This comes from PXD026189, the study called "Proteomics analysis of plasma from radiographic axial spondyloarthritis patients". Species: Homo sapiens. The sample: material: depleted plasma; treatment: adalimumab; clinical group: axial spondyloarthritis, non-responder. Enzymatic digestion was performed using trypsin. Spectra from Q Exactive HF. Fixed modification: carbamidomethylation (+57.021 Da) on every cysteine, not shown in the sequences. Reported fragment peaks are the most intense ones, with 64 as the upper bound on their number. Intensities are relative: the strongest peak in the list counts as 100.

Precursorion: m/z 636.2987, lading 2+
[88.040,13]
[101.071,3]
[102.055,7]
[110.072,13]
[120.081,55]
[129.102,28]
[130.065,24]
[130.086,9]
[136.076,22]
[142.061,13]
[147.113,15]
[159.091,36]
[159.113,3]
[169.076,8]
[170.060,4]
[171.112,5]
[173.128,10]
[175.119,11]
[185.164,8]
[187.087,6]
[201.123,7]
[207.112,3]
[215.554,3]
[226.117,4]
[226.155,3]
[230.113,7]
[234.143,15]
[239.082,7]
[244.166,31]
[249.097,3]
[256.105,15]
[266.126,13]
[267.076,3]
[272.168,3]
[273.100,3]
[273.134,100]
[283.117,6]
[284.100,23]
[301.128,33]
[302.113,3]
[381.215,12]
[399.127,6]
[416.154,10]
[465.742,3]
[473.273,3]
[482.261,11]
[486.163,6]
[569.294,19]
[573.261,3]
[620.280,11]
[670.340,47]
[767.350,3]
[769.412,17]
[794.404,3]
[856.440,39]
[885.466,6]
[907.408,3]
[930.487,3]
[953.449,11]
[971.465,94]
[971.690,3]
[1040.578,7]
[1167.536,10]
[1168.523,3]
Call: NWDSVTSTFSK (99%)
PTMs: none
Molecular formula: C56H82N14O20
Monoisotopic mass: 1270.5830 Da
Matched intensity: 69%
Cleavages seen: 9 of 10
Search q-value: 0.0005
Cleavage: one end was not made by the enzyme
Explained peaks:
88.040  imm D
120.081  imm F
129.102  y1-H2O
130.086  y1-NH3
147.113  y1
159.091  imm W
173.128  internal VT-CO
201.123  internal VT
234.143  y2
273.134  a2
283.117  b2-H2O
284.100  b2-NH3
301.128  b2
302.113  internal WD
381.215  y3
399.127  b3-NH3
416.154  b3
482.261  y4
486.163  b4-NH3
569.294  y5
670.340  y6
769.412  y7
856.440  y8
953.449  y9-H2O
971.465  y9